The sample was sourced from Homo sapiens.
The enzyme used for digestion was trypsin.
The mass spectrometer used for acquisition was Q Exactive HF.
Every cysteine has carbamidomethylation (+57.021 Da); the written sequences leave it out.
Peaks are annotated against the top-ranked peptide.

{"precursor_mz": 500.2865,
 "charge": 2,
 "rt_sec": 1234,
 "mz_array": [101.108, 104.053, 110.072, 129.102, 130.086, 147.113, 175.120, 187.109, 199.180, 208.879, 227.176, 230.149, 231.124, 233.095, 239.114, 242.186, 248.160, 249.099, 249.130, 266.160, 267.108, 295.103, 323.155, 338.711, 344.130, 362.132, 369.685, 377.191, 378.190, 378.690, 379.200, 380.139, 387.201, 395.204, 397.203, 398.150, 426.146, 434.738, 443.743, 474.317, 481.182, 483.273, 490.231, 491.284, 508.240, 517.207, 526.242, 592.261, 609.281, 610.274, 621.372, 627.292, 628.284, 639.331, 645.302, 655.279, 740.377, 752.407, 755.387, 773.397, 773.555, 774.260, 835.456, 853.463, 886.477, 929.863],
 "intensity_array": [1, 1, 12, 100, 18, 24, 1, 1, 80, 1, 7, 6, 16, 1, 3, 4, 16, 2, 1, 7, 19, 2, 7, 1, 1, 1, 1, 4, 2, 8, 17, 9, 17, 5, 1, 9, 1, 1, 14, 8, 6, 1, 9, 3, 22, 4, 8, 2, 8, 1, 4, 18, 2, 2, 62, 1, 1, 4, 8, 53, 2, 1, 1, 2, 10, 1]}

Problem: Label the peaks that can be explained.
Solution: 101.108 [imm(K)]; 104.053 [imm(M)]; 110.072 [imm(H)]; 129.102 [y1-H2O]; 130.086 [y1-NH3]; 147.113 [y1]; 199.180 [a2]; 227.176 [b2]; 230.149 [y2-H2O]; 233.095 [internal MT]; 239.114 [internal HE-CO]; 242.186 [internal IK]; 248.160 [y2]; 249.099 [internal HE-H2O]; 266.160 [internal KH]; 267.108 [internal HE]; 323.155 [y5(2+)]; 377.191 [internal KHE-H2O]; 378.690 [y6-NH3(2+)]; 379.200 [y3]; 380.139 [internal HEM-H2O]; 387.201 [y6(2+)]; 395.204 [internal KHE]; 398.150 [internal HEM]; 434.738 [y7-H2O(2+)]; 443.743 [y7(2+)]; 474.317 [b4-H2O]; 490.231 [y4-H2O]; 491.284 [precursor-H2O(2+)]; 508.240 [y4]; 526.242 [internal KHEM]; 621.372 [b5]; 627.292 [y5-H2O]; 645.302 [y5]; 752.407 [b6]; 755.387 [y6-H2O]; 773.397 [y6]; 835.456 [b7-H2O]; 853.463 [b7]; 886.477 [y7]

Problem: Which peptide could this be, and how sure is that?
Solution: LIKHEMTK - very high